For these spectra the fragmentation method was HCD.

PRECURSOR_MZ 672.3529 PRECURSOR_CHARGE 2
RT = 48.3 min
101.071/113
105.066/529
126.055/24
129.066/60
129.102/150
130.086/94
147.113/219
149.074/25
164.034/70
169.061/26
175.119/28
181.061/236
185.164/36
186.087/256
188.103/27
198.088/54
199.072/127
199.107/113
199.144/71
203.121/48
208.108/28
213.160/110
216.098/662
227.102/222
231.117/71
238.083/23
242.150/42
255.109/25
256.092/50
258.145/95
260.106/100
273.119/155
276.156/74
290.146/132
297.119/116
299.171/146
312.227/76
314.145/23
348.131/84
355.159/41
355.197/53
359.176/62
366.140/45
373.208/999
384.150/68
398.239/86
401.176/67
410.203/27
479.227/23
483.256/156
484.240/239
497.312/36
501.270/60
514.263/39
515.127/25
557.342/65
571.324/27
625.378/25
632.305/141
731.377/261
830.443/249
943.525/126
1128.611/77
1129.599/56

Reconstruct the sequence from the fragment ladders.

The 2+ precursor at m/z 672.3529 corresponds to a neutral mass of 1342.691 Da.

y ions: C-terminus first, starting mass water plus a proton (19.018):
y1 147.113: +128.095 = K
y2 276.156: +129.043 = E
y3 373.208: +97.052 = P
y4 501.270: +128.062 = Q
y5 632.305: +131.035 = M
y6 731.377: +99.072 = V
y7 830.443: +99.066 = V
y8 943.525: +113.082 = L/I
y10 1128.611: +185.086 = maybe A + N, or G + Q; order not shown
From the last y ion up to MH+: 215.09 = maybe N + T, or Q + S; order not shown

b ladder (N-terminus first), start = proton (1.007):
b2 216.098: +215.091 = maybe N + T, or Q + S; order not shown
b3 273.119: +57.021 = G
b4 401.176: +128.057 = Q
b5 514.263: +113.087 = L/I

From these steps alone: [gap 215.091]GQLVVMQPEK. Each L may be isoleucine.

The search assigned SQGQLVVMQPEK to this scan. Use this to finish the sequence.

SQ weighs 215.091, for the gap of 215.091.
Whole peptide: calculated 1342.691 Da, measured 1342.691.

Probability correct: 99%
Peak assignments: 101.071 imm Q | 129.102 y1-H2O | 130.086 y1-NH3 | 147.113 y1 | 185.164 int LV-CO | 186.087 int QG | 188.103 a2 | 198.088 b2-H2O | 199.072 b2-NH3 | 199.107 int PE-CO | 199.144 int VV | 203.121 int VM-CO | 213.160 int LV | 216.098 b2 | 227.102 int PE | 231.117 int VM | 242.150 int QL | 255.109 b3-H2O | 256.092 b3-NH3 | 258.145 y2-H2O | 260.106 int MQ | 273.119 b3 | 276.156 y2 | 299.171 int GQL | 312.227 int LVV | 314.145 int QGQ | 355.159 int QPE | 355.197 y3-H2O | 359.176 int VMQ | 373.208 y3 | 384.150 b4-NH3 | 398.239 int GQLV | 401.176 b4 | 483.256 y4-H2O | 484.240 y4-NH3 | 501.270 y4 | 514.263 b5 | 632.305 y5 | 731.377 y6 | 830.443 y7 | 943.525 y8 | 1128.611 y10